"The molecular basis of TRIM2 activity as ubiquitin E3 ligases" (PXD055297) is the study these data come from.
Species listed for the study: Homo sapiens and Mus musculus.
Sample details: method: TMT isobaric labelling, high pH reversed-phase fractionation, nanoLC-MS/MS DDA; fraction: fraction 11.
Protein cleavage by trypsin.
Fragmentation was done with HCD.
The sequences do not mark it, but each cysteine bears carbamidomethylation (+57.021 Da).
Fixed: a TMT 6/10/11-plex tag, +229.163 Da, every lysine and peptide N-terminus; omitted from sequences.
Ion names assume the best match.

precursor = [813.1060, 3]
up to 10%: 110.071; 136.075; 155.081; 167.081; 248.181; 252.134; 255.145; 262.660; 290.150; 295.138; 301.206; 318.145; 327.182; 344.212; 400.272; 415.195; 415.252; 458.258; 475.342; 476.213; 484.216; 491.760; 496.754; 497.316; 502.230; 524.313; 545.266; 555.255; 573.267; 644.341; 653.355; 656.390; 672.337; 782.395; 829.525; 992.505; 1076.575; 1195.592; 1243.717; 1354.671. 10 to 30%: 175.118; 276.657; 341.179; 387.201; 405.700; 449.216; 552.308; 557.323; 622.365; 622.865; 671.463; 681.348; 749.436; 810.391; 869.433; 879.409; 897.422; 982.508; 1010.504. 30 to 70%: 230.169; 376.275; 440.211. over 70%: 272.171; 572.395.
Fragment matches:
  110.071 immonium H
  136.075 immonium Y
  155.081 internal PG
  230.169 intact tag
  252.134 internal PPG
  276.657 b4++
  301.206 b1
  318.145 internal PGY
  341.179 b5++
  376.275 y1
  405.700 b6++
  415.195 internal PPGY
  415.252 b3
  440.211 b7-H2O++
  449.216 b7++
  475.342 y2
  476.213 internal PGYSA
  496.754 b8-H2O++
  502.230 internal PPGYS
  524.313 a4
  552.308 b4
  572.395 y3
  573.267 internal PPGYSA
  622.365 y10++
  622.865 y10++ iso1
  653.355 a5
  671.463 y4
  681.348 b5
  782.395 a6
  810.391 b6
  829.525 y6
  869.433 a7
  879.409 b7-H2O
  897.422 b7
  982.508 a8
  992.505 b8-H2O
  1010.504 b8
  1243.717 y10
Best hit: AGGHEESIPSPPGYSAVPVK 99%
Elemental formula: C104[13C]8H175N25[15N]2O33
Monoisotopic mass: 2436.3055 Da
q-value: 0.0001
Protein match: Ribosomal RNA-processing protein 7 homolog A (Rrp7a, Q9D1C9)
Precursor neutral mass: 2436.296 Da